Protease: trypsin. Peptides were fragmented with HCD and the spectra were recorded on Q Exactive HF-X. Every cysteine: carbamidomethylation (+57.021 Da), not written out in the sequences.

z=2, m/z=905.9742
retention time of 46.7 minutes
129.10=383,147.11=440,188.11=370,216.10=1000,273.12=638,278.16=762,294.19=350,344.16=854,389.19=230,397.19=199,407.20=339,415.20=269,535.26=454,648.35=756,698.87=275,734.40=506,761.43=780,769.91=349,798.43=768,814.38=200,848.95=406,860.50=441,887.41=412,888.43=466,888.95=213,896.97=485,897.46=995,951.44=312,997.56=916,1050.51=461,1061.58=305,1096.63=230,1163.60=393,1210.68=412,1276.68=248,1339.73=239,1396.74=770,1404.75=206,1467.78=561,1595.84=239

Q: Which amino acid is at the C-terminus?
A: K, lysine.

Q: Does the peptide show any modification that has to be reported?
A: Negative.

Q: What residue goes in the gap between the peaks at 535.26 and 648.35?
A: They sit 113.09 apart, and that matches leucine or isoleucine (L/I) (residue mass 113.08).

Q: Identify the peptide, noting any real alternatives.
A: NTGAAGENVHVILQEMK - 0.99

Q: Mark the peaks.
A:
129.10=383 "y1-H2O",147.11=440 "y1",188.11=370 "a2",216.10=1000 "b2",273.12=638 "b3",278.16=762 "y2",294.19=350 "?",344.16=854 "b4",389.19=230 "y3-H2O",397.19=199 "b5-H2O",407.20=339 "y3",415.20=269 "b5",535.26=454 "y4",648.35=756 "y5",698.87=275 "y12++",734.40=506 "y13++",761.43=780 "y6",769.91=349 "y14++",798.43=768 "y15++",814.38=200 "b9",848.95=406 "y16++",860.50=441 "y7",887.41=412 "?",888.43=466 "?",888.95=213 "?",896.97=485 "p-H2O++",897.46=995 "p-NH3++",951.44=312 "b10",997.56=916 "y8",1050.51=461 "b11",1061.58=305 "?",1096.63=230 "y9",1163.60=393 "b12",1210.68=412 "y10",1276.68=248 "b13",1339.73=239 "y11",1396.74=770 "y12",1404.75=206 "b14",1467.78=561 "y13",1595.84=239 "y15"

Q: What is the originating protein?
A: Tautomerase (MX635_09775, A0AAW8RDV9, Carnobacterium divergens), residues 31 to 47 (not unique: other genes encoding it, 1).

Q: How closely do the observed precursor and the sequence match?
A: Taking 905.9594 as the calculated m/z, the error equals +16.3 ppm.

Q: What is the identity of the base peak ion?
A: m/z 216.10 is assigned as b2, that is, the first 2 residues (NT), charge 1+.

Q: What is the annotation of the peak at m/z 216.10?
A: m/z: 216.10 | Ion: b2 | Description: the first 2 residues (NT), charge 1+